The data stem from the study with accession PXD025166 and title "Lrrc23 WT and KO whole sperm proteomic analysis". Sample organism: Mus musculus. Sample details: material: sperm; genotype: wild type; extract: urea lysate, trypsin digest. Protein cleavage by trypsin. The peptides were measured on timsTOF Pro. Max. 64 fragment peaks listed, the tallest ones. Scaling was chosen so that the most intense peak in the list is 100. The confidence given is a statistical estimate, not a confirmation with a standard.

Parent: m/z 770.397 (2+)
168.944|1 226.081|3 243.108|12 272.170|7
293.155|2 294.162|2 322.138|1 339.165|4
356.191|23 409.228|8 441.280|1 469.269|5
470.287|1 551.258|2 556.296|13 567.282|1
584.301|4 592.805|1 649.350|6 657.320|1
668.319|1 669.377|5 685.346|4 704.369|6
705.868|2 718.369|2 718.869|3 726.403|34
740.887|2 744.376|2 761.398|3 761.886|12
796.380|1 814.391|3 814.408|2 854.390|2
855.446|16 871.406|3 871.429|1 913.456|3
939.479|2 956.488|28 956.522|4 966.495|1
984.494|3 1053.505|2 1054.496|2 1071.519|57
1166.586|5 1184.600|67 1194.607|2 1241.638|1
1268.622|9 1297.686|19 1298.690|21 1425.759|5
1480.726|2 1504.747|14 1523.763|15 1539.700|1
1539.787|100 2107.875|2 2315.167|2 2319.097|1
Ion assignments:
226.081: b2-NH3
243.108: b2
272.170: y2
339.165: b3-NH3
356.191: b3
409.228: y3
441.280: a4
469.269: b4
556.296: y4
567.282: b5-NH3
584.301: b5
592.805: y10++
649.350: y11++
668.319: b6-NH3
669.377: y5
685.346: b6
704.369: y12-H2O++
726.403: y6
761.398: precursor-H2O++
761.886: precursor-NH3++
796.380: b7-H2O
814.391: b7
854.390: b8-NH3
855.446: y7
871.406: b8
956.488: y8
966.495: b9-H2O
984.494: b9
1053.505: y9-H2O
1054.496: y9-NH3
1071.519: y9
1166.586: y10-H2O
1184.600: y10
1268.622: b11
1297.686: y11
1298.690: y11 iso1
1425.759: y12
1539.787: precursor
Possible identities:
- NQIIDTEGIFHPR: secure
Formula: C68H106N20O21 | Monoisotopic mass: 1538.7841 Da | Explained intensity: 87% | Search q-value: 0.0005 | Protein match: Leucine-rich repeat-containing protein 23 (Lrrc23, O35125) | Protein positions: 141-153 | Measured neutral mass: 1538.779 Da | Termini: one end was not made by the enzyme | Order not shown by the fragments: P12-R13